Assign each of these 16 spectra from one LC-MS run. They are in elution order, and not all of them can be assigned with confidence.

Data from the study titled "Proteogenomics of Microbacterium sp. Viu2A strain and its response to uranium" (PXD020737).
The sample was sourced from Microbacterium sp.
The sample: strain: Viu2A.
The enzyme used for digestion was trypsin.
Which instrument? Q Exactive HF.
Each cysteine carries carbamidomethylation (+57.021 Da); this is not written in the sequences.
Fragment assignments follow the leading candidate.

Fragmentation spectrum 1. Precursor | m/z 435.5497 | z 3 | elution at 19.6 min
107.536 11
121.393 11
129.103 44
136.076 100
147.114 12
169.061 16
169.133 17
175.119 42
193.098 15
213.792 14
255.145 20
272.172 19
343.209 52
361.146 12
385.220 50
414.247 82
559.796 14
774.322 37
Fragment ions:
- 175.12: y1
- 272.17: y2
- 343.21: y3
- 385.22: y7^2+
- 255.15: y2-17
Suggested sequence: MGLM(ox)STPDLAPR - uncertain; M(ox)GLMSTPDLAPR - outside chance
Too few site-determining ions to place the modification firmly.

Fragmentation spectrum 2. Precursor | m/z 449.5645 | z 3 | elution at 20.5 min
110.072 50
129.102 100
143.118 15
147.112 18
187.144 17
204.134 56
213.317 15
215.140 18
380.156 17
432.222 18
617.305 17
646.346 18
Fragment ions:
- 147.11: y1
- 204.13: y2
- 646.35: y6
- 617.31: y11^2+
- 215.14: b2
- 129.10: y1-18
- 187.14: a2
Suggested sequence: LTDNEKLEAEGK - probable
Matched intensity: 68%; Bond coverage: 5 of 11

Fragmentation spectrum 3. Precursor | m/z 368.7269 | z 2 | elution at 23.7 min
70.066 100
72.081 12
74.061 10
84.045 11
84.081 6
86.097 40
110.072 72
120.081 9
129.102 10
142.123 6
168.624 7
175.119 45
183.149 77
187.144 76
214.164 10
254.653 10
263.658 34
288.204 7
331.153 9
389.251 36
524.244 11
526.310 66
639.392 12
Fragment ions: none
Suggested sequence: no confident match

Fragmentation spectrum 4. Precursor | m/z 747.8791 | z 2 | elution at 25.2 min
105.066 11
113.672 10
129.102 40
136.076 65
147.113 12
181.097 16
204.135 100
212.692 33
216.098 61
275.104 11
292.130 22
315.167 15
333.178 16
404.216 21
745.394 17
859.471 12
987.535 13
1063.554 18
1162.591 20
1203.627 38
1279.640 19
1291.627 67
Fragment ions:
- 147.11: y1
- 204.14: y2
- 333.18: y3
- 404.22: y4
- 1203.63: y11
- 292.13: b2
- 1162.59: b10
- 1291.63: b11
- 129.10: y1-18
- 315.17: y3-18
- 275.10: b2-17
- 216.10: int(QS)
- 136.08: imm Y
Suggested sequence: YQSINRETVAEGK - probable
Matched intensity: 77%; Bond coverage: 5 of 12

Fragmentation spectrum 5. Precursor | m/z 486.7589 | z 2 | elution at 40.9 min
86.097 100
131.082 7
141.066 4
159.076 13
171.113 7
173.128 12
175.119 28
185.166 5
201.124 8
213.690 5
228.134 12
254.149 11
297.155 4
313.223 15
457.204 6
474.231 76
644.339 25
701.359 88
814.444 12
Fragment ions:
- 175.12: y1
- 701.36: y6
- 814.44: y7
- 159.08: b2
- 141.07: b2-18
- 254.15: b3-18
- 131.08: a2
- 86.10: imm L/I
Suggested sequence: SALEVNPSR - favoured

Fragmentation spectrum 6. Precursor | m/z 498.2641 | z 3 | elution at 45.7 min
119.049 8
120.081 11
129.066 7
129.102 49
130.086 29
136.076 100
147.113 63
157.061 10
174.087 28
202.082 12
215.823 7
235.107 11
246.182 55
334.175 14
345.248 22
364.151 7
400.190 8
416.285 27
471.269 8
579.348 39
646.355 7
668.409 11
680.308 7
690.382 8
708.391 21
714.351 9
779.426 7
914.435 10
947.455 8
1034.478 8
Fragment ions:
- 147.11: y1
- 246.18: y2
- 345.25: y3
- 416.29: y4
- 579.35: y5
- 708.39: y6
- 779.43: y7
- 646.36: y11^2+
- 202.08: b2
- 471.27: b4
- 714.35: b6
- 914.44: b8
- 129.10: y1-18
- 130.09: y1-17
- 690.38: y6-18
- 174.09: a2
- 235.11: int(YA)
- 334.18: int(YAV)
- 364.15: int(AEY)
- 400.19: int(RQD)
- 136.08: imm Y
Suggested sequence: NSIRQDAEYAVVK - secure
Matched intensity: 87%; Bond coverage: 9 of 12

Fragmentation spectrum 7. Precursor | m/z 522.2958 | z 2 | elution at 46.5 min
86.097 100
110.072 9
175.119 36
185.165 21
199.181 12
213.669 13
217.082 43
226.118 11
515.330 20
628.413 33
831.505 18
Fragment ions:
- 175.12: y1
- 515.33: y5
- 628.41: y6
- 217.08: b2
- 86.10: imm L/I
Suggested sequence: TDAQLVAAVR - probable
Matched intensity: 74%; Bond coverage: 4 of 9

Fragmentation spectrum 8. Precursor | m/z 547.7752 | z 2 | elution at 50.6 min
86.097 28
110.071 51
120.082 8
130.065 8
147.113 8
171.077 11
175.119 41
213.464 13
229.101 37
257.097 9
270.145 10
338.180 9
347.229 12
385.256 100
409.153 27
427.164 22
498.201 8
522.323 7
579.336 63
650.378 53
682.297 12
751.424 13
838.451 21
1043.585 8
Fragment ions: none
Suggested sequence: unidentified

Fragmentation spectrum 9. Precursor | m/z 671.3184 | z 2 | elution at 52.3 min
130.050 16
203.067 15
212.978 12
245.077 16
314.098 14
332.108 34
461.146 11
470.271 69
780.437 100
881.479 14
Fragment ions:
- 470.27: y4
- 780.44: y7
- 881.48: y8
- 130.05: b1
- 332.11: b3
- 461.15: b4
- 314.10: b3-18
- 203.07: int(SD)
- 245.08: int(DE)
Suggested sequence: (ac)-SSDETPNVPTPR - probable
Matched intensity: 96%; Bond coverage: 5 of 11

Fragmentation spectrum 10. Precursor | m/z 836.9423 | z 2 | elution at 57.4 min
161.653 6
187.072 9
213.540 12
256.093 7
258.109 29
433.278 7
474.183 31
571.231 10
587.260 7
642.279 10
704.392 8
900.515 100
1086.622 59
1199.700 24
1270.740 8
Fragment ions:
- 433.28: y4
- 704.39: y7
- 900.52: y9
- 1086.62: y11
- 1199.70: y12
- 1270.74: y13
- 474.18: b5
- 587.26: b6
- 256.09: b3-18
- 187.07: int(GE)
- 258.11: int(GEA)
Suggested sequence: DTGEAISVPVGDVTKGK - probable
Matched intensity: 89%; Bond coverage: 6 of 16

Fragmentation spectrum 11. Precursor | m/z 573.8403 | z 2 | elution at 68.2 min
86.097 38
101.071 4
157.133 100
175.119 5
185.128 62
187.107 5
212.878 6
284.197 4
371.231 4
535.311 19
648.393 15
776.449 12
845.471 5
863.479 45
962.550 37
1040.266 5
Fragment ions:
- 535.31: y5
- 648.39: y6
- 776.45: y7
- 863.48: y8
- 962.55: y9
- 185.13: b2
- 284.20: b3
- 371.23: b4
- 845.47: y8-18
- 157.13: a2
- 187.11: int(VS)
- 86.10: imm L/I
- 101.07: imm Q
Suggested sequence: AIVSQLTSSLK - favoured; AIVSQLSTSLK - outside chance
The fragments do not clearly separate these candidates.

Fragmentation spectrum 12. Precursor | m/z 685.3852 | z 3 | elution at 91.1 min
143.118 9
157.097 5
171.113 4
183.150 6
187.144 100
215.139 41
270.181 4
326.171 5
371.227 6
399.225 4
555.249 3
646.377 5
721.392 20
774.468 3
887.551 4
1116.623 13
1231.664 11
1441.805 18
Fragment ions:
- 646.38: y6
- 774.47: y7
- 887.55: y8
- 1116.62: y11
- 1231.66: y12
- 1441.81: y14
- 721.39: y14^2+
- 215.14: b2
- 371.23: b4
- 187.14: a2
- 143.12: int(GL-28)
- 157.10: int(VG)
- 171.11: int(GL)
- 270.18: int(IVG)
- 326.17: int(PLD)
- 399.23: int(VGLE)
Suggested sequence: TIVGLEPLDGGDLKIGETVK - probable
Matched intensity: 97%; Bond coverage: 8 of 19

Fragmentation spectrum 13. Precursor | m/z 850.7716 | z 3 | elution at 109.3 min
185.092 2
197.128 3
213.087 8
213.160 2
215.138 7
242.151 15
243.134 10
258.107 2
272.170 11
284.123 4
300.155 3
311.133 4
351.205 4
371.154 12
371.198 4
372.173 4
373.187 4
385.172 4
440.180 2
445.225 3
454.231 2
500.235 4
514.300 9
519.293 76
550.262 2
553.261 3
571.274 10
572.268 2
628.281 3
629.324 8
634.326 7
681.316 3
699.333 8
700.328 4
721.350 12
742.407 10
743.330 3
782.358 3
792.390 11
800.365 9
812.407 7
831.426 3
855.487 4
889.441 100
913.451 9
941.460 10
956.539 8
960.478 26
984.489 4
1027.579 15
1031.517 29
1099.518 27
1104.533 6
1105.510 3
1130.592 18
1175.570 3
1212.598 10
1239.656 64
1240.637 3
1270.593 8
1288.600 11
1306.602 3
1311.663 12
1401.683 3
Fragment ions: none
Suggested sequence: no reliable match
Several fragments fit a peptide of similar m/z: GALEEAGALEYTTIVAAPASDPAGFK/3 at m/z 850.43, with b3 242.15, y3 351.21, b5 500.24, y5 519.29, b6 571.27, b8 699.33, y7 721.35, y8 792.39, y9 889.44, b10 941.46, y10 960.48, y11 1031.52

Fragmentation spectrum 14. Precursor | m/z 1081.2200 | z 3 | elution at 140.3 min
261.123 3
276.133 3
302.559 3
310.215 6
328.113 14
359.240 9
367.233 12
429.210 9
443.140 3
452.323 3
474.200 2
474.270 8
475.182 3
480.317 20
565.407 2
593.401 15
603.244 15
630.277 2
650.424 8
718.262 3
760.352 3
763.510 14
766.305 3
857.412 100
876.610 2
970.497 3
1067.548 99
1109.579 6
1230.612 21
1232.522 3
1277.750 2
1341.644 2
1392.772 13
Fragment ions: none
Suggested sequence: not identified

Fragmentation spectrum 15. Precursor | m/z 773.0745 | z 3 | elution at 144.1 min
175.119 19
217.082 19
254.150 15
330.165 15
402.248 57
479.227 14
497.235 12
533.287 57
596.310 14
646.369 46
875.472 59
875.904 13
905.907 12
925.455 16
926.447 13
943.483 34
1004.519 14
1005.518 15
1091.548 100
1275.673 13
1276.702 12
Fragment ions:
- 175.12: y1
- 402.25: y3
- 533.29: y4
- 646.37: y5
- 875.47: y7
- 1004.52: y8
- 1091.55: y9
- 1275.67: y11
- 943.48: b9
- 497.24: b5-18
- 596.31: b6-18
- 925.46: b9-18
- 926.45: b9-17
- 217.08: int(SE)
- 330.17: int(SEL)
- 1005.52: y8 isotope
Suggested sequence: EGINTVSELVALSETQLMNIR - probable
Matched intensity: 88%; Bond coverage: 9 of 20

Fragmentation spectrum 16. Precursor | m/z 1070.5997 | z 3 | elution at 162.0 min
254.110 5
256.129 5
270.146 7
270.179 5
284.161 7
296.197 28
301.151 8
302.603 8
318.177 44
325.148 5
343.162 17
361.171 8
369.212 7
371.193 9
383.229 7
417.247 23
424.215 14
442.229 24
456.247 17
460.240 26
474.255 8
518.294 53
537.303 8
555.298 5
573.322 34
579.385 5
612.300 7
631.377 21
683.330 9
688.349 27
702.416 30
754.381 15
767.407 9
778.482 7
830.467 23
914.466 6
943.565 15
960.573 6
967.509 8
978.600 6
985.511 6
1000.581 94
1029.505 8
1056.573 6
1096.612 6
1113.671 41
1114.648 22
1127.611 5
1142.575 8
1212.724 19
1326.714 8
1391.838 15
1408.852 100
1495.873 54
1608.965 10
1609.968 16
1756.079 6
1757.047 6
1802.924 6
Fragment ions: none
Suggested sequence: unidentified